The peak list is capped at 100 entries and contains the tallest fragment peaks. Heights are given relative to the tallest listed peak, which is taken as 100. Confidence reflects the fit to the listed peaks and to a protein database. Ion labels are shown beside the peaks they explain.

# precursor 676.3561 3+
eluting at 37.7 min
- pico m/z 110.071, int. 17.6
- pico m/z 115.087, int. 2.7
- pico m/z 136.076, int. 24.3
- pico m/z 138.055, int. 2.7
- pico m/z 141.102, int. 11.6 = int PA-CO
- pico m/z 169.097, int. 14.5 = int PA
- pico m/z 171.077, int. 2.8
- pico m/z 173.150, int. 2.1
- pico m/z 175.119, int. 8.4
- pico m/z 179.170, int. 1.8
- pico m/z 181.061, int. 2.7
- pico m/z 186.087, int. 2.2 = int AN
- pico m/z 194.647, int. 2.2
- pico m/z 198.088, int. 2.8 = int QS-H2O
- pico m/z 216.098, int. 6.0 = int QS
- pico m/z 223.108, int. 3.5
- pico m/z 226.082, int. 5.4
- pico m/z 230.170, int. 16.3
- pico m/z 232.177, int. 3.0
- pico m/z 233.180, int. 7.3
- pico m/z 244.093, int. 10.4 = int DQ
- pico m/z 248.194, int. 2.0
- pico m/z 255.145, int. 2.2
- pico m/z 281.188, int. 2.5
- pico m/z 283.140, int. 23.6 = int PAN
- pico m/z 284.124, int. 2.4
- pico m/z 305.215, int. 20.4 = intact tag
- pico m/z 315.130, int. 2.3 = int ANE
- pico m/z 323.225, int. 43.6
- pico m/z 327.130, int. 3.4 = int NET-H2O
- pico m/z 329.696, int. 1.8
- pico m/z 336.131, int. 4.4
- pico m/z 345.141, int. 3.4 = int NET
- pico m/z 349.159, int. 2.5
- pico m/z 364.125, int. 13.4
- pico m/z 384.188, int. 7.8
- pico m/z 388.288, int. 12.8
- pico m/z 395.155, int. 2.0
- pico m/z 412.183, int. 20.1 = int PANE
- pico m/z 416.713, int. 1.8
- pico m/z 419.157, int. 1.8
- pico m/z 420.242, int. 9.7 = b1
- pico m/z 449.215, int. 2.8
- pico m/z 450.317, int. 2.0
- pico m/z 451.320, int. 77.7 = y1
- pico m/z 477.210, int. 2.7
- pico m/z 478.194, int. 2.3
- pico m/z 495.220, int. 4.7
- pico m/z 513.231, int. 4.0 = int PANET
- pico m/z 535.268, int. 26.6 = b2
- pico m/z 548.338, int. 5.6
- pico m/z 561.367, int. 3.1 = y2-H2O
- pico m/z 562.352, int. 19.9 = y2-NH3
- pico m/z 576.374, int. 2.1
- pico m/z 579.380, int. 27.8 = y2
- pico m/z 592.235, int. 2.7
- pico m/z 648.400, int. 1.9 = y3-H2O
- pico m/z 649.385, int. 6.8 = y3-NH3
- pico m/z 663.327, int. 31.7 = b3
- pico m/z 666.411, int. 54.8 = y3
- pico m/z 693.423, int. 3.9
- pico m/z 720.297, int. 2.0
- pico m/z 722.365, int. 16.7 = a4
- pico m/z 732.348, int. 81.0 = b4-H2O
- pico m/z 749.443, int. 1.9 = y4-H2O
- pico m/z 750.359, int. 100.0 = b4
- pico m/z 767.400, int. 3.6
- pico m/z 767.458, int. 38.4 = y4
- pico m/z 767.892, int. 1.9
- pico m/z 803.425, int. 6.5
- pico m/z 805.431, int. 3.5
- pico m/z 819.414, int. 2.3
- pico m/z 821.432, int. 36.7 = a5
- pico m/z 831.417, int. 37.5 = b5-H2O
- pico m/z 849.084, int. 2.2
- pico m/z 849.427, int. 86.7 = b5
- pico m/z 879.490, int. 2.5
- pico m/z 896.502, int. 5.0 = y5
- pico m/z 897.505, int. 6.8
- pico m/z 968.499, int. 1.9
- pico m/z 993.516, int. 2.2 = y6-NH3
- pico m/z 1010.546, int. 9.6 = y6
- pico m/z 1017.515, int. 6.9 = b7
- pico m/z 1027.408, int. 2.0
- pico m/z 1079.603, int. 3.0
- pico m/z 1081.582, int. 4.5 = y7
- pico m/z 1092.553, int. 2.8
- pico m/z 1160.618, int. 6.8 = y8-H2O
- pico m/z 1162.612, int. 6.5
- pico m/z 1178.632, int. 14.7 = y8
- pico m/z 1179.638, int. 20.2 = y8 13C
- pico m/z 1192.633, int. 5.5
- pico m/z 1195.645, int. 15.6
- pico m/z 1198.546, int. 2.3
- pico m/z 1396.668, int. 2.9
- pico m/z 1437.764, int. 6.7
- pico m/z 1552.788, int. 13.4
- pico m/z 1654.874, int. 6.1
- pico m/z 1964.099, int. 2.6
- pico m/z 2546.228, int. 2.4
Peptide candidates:
* (tmtpro)-DDQSVPANETSQK(tmtpro), 99%
Molecular formula: C72[13C]14H141N19[15N]4O32
Explained intensity: 72%
Cleavages seen: 12 of 12
From protein: Small ribosomal subunit protein mS31 (Mrps31, B0BN56)
Position in protein: 62-74

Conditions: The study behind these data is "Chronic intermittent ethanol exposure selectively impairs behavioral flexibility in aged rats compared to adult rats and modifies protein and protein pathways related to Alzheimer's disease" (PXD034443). Species: Rattus norvegicus. Recorded for this sample: material: hippocampus; time: young adult (8 weeks old at start); tmt mix: ethanol gavage and water gavage rats; fraction: 10. The sample was digested using trypsin. The mass spectrometer used for acquisition was Q Exactive HF.